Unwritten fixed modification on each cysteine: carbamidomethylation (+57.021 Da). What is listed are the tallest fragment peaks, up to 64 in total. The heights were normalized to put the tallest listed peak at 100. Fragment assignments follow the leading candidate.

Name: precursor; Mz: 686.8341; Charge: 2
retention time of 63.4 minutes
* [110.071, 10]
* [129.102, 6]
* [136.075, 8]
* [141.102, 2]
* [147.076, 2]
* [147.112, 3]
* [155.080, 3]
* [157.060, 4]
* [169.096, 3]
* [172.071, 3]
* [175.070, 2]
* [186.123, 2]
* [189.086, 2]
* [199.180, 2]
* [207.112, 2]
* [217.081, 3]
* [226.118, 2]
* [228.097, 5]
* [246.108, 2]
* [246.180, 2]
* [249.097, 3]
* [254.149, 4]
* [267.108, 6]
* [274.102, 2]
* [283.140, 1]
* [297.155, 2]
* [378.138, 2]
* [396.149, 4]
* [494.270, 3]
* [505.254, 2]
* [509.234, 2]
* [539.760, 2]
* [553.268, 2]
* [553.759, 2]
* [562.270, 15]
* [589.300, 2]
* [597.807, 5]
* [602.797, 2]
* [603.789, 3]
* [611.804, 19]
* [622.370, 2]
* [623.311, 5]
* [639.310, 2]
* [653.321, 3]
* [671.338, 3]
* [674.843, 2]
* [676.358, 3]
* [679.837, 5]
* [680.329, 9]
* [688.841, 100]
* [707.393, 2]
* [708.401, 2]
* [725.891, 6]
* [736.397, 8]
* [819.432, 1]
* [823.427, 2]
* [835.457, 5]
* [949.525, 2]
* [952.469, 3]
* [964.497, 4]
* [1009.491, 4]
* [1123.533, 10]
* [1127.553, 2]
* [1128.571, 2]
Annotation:
ion	m/z
y1 +K	147.112
y2 +V	246.180
y7	835.457
y8 +E	964.497
y9 +Y	1127.553
b2 +SS	175.070
b3 +A	246.108
y1-H2O	129.102
b2-H2O	157.060
b3-H2O	228.097
a2	147.076
Y immonium	136.075
Top hit: SSAYESLM[+15.9949]EIVK
Est. probability: 0.90
Modified residues: oxidation on M8
Monoisotopic mass: 1371.6592 Da
Intensity explained: 13%
Bonds covered: 6 of 11
Protein: Importin subunit beta-1 (KPNB1, Q14974)
Observed mass: 1371.654 Da

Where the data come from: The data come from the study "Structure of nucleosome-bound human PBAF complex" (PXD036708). Sampled organism(s): Homo sapiens. The sample: strain: Expi293F; material: purified recombinant PBAF complex bound to acetylated nucleosome; treatment: DSS cross-linking with ADP-BeF3. The proteins had been digested by trypsin. Instrument: Q Exactive (fragmentation by HCD).